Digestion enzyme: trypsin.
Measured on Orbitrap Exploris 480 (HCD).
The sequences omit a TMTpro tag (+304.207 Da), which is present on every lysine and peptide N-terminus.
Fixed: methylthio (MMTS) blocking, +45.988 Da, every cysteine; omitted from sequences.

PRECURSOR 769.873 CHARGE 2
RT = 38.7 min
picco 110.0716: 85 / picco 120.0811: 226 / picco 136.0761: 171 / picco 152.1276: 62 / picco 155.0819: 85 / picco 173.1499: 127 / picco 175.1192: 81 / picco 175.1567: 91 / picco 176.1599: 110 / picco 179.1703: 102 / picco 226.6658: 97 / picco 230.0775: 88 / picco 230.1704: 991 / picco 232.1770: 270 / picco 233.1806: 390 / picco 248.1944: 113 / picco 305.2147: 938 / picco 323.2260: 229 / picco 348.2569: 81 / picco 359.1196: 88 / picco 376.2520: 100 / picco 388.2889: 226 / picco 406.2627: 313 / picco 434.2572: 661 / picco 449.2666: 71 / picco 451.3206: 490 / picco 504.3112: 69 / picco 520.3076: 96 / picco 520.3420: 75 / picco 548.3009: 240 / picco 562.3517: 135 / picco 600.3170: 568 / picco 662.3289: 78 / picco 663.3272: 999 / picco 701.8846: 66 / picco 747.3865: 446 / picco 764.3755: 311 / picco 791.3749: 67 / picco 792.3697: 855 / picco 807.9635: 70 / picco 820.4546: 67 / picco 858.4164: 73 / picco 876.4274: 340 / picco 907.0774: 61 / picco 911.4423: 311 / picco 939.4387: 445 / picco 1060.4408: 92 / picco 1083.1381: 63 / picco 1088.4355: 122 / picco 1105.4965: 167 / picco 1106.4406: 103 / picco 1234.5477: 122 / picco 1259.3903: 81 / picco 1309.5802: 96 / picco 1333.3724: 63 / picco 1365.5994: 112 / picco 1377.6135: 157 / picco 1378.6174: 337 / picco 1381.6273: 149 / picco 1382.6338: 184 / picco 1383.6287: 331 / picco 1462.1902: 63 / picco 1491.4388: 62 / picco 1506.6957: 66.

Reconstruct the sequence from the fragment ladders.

At charge 2+, a precursor m/z of 769.873 gives a neutral mass of 1537.731 Da.

y ladder, starting at 19.018 for water plus a proton, read from the C-terminus:
y1 451.3206: +432.3028 = K(+304.21)
y2 600.3170: +148.9964 = C(+45.99)
y3 747.3865: +147.0695 = F
y4 876.4274: +129.0409 = E
y6 1105.4965: +229.0691 = a gap consistent with D + N
Spacing between the final y ion and MH+: 433.24 = E with the terminal +304.21

For the b series, read from the N-terminus and start from a proton (1.007):
b1 434.2572: +433.2499 = E with the terminal +304.21
b2 548.3009: +114.0437 = N
b3 663.3272: +115.0263 = D
b4 792.3697: +129.0425 = E
b5 939.4387: +147.0690 = F
b6 1088.4355: +148.9968 = C(+45.99)
Last b ion to MH+ minus water: 432.29 = K(+304.21)

Peptide: ENDEFCK | calculated mass: 1537.740 Da.

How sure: secure, 99%
Identified fragments:
120.0811 Imm-F
230.0775 internal ND
305.2147 tag ion
359.1196 internal NDE
406.2627 a1
434.2572 b1
451.3206 y1
520.3076 a2
548.3009 b2
600.3170 y2
663.3272 b3
747.3865 y3
764.3755 a4
792.3697 b4
858.4164 y4-H2O
876.4274 y4
911.4423 a5
939.4387 b5
1060.4408 a6
1088.4355 b6
1105.4965 y6